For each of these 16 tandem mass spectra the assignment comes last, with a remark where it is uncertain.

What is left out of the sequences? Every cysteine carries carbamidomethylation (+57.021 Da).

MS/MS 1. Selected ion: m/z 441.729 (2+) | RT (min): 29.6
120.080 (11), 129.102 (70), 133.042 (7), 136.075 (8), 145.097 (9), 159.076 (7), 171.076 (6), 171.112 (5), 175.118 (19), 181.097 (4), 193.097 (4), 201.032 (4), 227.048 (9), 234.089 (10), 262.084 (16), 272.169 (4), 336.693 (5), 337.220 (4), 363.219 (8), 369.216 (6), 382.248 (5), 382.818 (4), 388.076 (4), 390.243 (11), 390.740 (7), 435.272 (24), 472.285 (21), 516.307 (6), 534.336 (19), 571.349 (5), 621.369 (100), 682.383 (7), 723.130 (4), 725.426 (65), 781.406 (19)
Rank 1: TCSVFLR
Chance of being right: 0.90
Molecular formula: C38H63N11O11S
Calculated mass: 881.4429 Da
Intensity explained: 44%
Bonds covered: 5 of 6
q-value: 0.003
Source protein: Serrate RNA effector molecule homolog (srrt-1, Q966L5)
Location: 265-271
Labelled peaks: 621.369 = y5 | 435.272 = y3 | 781.406 = y6 | 534.336 = y4 | 175.118 = y1 | 262.084 = b2 | 120.080 = F immonium | 234.089 = a2 | 133.042 = C(cam) immonium

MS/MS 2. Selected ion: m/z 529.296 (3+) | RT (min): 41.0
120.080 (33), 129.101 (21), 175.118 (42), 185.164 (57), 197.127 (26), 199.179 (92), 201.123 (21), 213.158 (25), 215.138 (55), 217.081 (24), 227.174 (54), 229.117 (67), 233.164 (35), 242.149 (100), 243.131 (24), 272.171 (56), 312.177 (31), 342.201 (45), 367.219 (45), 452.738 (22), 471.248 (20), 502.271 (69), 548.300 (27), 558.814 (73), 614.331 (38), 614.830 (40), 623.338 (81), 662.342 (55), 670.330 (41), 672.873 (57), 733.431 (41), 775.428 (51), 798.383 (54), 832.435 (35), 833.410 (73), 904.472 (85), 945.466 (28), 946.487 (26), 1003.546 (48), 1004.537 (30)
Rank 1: unidentified

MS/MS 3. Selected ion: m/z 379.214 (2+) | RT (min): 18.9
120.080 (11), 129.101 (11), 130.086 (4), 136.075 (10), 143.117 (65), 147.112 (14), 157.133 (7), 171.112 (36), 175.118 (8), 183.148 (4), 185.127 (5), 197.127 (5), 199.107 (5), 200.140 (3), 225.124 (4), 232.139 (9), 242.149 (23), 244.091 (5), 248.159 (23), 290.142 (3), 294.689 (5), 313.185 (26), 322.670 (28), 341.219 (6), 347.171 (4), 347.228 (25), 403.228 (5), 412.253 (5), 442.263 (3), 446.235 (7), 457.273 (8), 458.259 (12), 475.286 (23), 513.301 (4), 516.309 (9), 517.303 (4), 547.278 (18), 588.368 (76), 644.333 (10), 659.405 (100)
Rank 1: LPTVDGR
Chance of being right: 0.90
Molecular formula: C32H56N10O11
Calculated mass: 756.4130 Da
Intensity explained: 13%
Bonds covered: 5 of 6
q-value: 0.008
Source protein: Calpain catalytic domain-containing protein (clp-7, Q9N4B1)
Location: 418-424
Labelled peaks: 322.670 = y6 2+ | 547.278 = y5 | 644.333 = y6 | 232.139 = y2 | 175.118 = y1 | 446.235 = y4 | 183.148 = a2

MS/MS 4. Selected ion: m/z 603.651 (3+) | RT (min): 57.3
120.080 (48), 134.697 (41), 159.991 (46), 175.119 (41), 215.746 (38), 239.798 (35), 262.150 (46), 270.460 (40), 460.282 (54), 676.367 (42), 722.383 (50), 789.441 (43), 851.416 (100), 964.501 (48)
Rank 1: ATISTTAAQIEDFVVSR
Chance of being right: 0.90
Molecular formula: C78H129N21O28
Calculated mass: 1807.9316 Da
Intensity explained: 58%
Bonds covered: 6 of 16
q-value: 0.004
Source protein: Protein CLASP-2 (cls-2, P32744)
Location: 704-720
Labelled peaks: 851.416 = y7 | 460.282 = y4 | 722.383 = y6 | 120.080 = F immonium | 964.501 = y8 | 262.150 = y2 | 175.119 = y1

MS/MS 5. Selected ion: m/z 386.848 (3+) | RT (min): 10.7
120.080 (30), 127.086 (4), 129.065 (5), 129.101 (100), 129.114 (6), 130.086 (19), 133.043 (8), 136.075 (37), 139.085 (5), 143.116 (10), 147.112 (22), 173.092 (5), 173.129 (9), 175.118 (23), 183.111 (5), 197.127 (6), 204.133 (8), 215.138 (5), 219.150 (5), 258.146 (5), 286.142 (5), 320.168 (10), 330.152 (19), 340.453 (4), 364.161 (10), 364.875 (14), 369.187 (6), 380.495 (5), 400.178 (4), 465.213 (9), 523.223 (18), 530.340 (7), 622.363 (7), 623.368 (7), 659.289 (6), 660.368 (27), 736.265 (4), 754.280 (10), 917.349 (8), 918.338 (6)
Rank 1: IKYECTCGK
Chance of being right: 0.99
Molecular formula: C48H79N13O16S2
Calculated mass: 1157.5209 Da
Intensity explained: 50%
Bonds covered: 7 of 8
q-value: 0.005
Source protein: Dynactin subunit 4 (dnc-4, Q18194)
Location: 10-18
Labelled peaks: 129.101 = y1-H2O | 136.075 = Y immonium | 147.112 = y1 | 130.086 = y1-NH3 | 523.223 = y8 2+ | 364.161 = y3 | 754.280 = y6 | 465.213 = y4 | 204.133 = y2 | 917.349 = y7 | 133.043 = C(cam) immonium | 736.265 = y6-H2O

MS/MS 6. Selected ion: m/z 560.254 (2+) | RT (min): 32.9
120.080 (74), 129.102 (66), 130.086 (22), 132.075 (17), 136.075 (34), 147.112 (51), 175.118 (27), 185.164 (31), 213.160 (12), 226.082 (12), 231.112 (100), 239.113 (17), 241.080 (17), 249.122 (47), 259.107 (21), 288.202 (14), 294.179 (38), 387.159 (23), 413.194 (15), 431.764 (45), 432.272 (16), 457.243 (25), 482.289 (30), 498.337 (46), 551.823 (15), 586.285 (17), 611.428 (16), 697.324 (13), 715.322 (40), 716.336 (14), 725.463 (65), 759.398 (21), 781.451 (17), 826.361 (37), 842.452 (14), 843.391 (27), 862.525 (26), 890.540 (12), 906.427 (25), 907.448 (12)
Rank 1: EFQEEYFK
Chance of being right: 0.99
Molecular formula: C53H70N10O17
Calculated mass: 1118.4920 Da
Intensity explained: 44%
Bonds covered: 6 of 7
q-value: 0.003
Source protein: Non-structural maintenance of chromosomes element 4 (CELE_F14H3.6, O45367)
Location: 181-188
Labelled peaks: 120.080 = F immonium | 129.102 = y1-H2O | 147.112 = y1 | 249.122 = a2 | 715.322 = y5 | 294.179 = y2 | 826.361 = y6-NH3 | 136.075 = Y immonium | 843.391 = y6 | 457.243 = y3 | 130.086 = y1-NH3 | 259.107 = b2-H2O | 586.285 = y4 | 413.194 = y6-H2O 2+

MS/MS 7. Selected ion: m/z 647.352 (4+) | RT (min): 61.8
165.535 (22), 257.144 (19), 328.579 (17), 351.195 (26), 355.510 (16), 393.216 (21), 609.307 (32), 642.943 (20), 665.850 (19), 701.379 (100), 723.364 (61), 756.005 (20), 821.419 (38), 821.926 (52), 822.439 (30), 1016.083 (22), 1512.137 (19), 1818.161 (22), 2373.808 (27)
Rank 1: DHHNPHVGPLLLDLTLLPLENTK
Chance of being right: 0.60
Labelled peaks: 701.379 = y6 | 723.364 = b13 2+ | 821.926 = b15-H2O 2+ isotope | 821.419 = b15-H2O 2+ | 609.307 = b11 2+ | 351.195 = y6 2+ | 665.850 = b12 2+

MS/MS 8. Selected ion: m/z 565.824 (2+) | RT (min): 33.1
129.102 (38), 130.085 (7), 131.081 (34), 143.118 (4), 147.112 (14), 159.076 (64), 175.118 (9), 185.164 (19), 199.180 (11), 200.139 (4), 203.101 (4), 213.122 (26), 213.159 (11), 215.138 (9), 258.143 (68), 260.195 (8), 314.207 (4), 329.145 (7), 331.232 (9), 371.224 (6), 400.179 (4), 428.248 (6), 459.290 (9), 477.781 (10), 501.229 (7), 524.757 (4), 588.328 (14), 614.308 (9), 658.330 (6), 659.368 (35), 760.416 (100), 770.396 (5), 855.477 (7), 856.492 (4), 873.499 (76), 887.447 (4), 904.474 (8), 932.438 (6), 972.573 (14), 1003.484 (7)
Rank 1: KELENEKLK
Chance of being right: 0.65
Labelled peaks: 760.416 = y6 | 873.499 = y7 | 258.143 = b2 | 129.102 = y1-H2O | 147.112 = y1 | 614.308 = b5 | 260.195 = y2 | 130.085 = y1-NH3 | 501.229 = internal ENEK | 428.248 = y7-H2O 2+ | 371.224 = b3

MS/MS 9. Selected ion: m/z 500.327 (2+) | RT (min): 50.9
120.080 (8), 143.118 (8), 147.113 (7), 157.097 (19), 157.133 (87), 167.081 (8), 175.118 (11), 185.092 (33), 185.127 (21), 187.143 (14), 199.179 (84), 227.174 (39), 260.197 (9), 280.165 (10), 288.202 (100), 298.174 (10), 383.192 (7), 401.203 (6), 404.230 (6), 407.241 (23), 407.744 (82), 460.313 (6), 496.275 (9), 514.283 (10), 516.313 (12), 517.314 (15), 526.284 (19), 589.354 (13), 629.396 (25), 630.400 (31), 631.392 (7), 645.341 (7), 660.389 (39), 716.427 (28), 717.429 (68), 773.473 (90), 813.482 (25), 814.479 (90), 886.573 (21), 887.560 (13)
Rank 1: ILLAESLLK
Chance of being right: 0.98
Molecular formula: C47H86N10O13
Calculated mass: 998.6376 Da
Intensity explained: 28%
Bonds covered: 7 of 8
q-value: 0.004
Source protein: RING-type domain-containing protein (CELE_T20F5.6, P91482)
Location: 279-287
Labelled peaks: 773.473 = y7 | 199.179 = a2 | 227.174 = b2 | 660.389 = y6 | 886.573 = y8 | 589.354 = y5 | 260.197 = y2 | 147.113 = y1 | 401.203 = internal LAES | 460.313 = y4

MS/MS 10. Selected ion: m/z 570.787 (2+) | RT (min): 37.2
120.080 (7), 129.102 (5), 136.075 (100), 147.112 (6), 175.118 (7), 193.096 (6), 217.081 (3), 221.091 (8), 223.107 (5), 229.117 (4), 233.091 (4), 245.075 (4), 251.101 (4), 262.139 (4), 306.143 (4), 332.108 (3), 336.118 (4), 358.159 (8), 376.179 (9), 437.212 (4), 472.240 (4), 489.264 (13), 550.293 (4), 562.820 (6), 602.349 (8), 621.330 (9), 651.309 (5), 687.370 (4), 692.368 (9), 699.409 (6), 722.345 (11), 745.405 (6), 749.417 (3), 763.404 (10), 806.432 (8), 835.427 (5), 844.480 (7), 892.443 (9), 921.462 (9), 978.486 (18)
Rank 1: AAYLAFEEAR
Chance of being right: 0.65
Labelled peaks: 136.075 = Y immonium | 722.345 = y6 | 120.080 = F immonium | 175.118 = y1 | 835.427 = y7 | 651.309 = y5 | 306.143 = b3

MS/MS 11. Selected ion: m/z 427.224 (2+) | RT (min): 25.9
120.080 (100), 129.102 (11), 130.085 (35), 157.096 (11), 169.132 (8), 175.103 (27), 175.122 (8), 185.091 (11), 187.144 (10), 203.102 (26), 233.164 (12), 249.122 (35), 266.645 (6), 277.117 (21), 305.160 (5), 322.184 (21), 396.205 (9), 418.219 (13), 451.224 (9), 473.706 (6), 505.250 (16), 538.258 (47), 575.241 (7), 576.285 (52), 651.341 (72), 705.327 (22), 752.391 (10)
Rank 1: TTLSEFR
Chance of being right: 0.98
Molecular formula: C37H60N10O13
Calculated mass: 852.4341 Da
Intensity explained: 67%
Bonds covered: 6 of 6
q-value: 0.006
Source protein: Serine/threonine-protein phosphatase 2A regulatory subunit rsa-1 (rsa-1, O02217)
Location: 241-247
Labelled peaks: 120.080 = F immonium | 651.341 = y5 | 538.258 = y4 | 249.122 = internal EF-CO | 175.103 = a2 | 203.102 = b2 | 322.184 = y2 | 277.117 = internal EF | 418.219 = p-H2O 2+ | 185.091 = b2-H2O | 752.391 = y6 | 451.224 = y3 | 175.122 = y1 | 305.160 = y2-NH3

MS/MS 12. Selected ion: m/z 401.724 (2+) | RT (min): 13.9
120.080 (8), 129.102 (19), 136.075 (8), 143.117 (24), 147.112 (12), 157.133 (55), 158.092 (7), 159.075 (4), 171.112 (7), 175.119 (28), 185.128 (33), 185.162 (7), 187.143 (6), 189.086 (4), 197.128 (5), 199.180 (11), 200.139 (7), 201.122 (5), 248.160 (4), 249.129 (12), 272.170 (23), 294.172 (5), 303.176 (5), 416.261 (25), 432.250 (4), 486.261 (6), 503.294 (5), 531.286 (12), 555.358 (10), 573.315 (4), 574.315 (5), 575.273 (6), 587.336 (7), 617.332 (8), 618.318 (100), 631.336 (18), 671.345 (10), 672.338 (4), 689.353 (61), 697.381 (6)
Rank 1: LASDLQR
Chance of being right: 0.95
Molecular formula: C33H59N11O12
Calculated mass: 801.4345 Da
Intensity explained: 58%
Bonds covered: 6 of 6
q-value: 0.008
Source protein: E3 UFM1-protein ligase 1 homolog (ufl-1, Q17750)
Location: 10-16
Labelled peaks: 618.318 = y5 | 689.353 = y6 | 157.133 = a2 | 185.128 = b2 | 175.119 = y1 | 416.261 = y3 | 531.286 = y4 | 671.345 = y6-H2O | 158.092 = y1-NH3 | 303.176 = y2 | 159.075 = internal AS

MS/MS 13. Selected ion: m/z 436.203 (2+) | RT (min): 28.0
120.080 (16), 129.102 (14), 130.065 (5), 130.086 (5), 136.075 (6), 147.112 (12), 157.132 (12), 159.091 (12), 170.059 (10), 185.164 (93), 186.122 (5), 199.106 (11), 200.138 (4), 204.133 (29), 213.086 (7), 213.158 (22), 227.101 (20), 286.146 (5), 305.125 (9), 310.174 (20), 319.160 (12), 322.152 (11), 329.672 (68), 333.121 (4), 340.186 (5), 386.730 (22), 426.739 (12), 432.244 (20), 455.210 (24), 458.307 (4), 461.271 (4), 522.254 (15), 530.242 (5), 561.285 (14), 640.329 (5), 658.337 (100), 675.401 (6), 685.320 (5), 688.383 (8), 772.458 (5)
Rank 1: KGDTCYK
Chance of being right: 0.25
Labelled peaks: 310.174 = y2 | 129.102 = y1-H2O | 147.112 = y1 | 136.075 = Y immonium | 130.086 = y1-NH3 | 186.122 = b2

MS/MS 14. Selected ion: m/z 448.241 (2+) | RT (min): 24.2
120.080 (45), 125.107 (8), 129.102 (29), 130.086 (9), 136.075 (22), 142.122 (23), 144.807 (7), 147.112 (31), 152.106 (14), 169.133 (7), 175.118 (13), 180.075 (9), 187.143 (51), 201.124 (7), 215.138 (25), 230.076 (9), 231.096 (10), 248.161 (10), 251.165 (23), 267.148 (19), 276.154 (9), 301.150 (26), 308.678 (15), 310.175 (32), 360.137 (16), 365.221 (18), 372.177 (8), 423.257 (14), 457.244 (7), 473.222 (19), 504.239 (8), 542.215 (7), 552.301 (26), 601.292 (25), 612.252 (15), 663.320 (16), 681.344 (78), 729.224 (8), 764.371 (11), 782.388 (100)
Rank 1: LTEELYK
Chance of being right: 0.98
Molecular formula: C41H66N8O14
Calculated mass: 894.4698 Da
Intensity explained: 58%
Bonds covered: 6 of 6
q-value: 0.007
Labelled peaks: 782.388 = y6 | 681.344 = y5 | 187.143 = a2 | 310.175 = y2 | 147.112 = y1 | 129.102 = y1-H2O | 552.301 = y4 | 215.138 = b2 | 136.075 = Y immonium | 473.222 = b4 | 360.137 = internal TEE | 423.257 = y3 | 764.371 = y6-H2O | 231.096 = internal TE | 130.086 = y1-NH3 | 372.177 = internal EEL

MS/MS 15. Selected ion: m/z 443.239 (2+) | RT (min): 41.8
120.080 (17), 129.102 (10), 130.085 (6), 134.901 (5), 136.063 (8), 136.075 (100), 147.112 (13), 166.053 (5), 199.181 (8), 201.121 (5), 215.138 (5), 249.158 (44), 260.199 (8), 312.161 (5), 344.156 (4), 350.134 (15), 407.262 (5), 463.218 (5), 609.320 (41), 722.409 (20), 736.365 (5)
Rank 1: YLSDFLK
Chance of being right: 0.90
Molecular formula: C43H64N8O12
Calculated mass: 884.4644 Da
Intensity explained: 87%
Bonds covered: 5 of 6
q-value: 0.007
Source protein: Regulator of G-protein signaling rgs-5 (rgs-5, Q10955)
Location: 323-329
Labelled peaks: 136.075 = Y immonium | 249.158 = a2 | 609.320 = y5 | 722.409 = y6 | 120.080 = F immonium | 350.134 = internal SDF | 147.112 = y1 | 129.102 = y1-H2O | 260.199 = y2 | 130.085 = y1-NH3 | 407.262 = y3 | 201.121 = internal LS | 463.218 = internal LSDF

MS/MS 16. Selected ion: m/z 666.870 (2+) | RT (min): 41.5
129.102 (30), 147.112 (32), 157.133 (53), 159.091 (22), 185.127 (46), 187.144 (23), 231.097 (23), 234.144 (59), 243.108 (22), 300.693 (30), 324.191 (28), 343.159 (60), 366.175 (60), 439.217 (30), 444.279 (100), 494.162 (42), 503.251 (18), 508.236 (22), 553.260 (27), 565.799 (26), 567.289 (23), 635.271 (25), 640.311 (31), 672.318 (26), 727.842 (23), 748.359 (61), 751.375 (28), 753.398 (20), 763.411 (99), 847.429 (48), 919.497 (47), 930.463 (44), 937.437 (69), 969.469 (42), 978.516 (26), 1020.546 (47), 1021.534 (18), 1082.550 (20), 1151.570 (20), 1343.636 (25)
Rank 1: unassigned

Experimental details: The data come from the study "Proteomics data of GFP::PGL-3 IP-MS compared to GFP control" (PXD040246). Material from Caenorhabditis elegans was analysed. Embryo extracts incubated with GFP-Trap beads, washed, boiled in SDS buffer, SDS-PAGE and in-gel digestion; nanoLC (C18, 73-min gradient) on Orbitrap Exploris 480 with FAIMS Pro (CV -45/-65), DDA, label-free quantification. The sample: material: embryos; treatment: heat stress (26 °C); extract: GFP-Trap immunoprecipitation. Peptides were produced with trypsin as the protease. Recorded with HCD fragmentation (instrument: Orbitrap Exploris 480).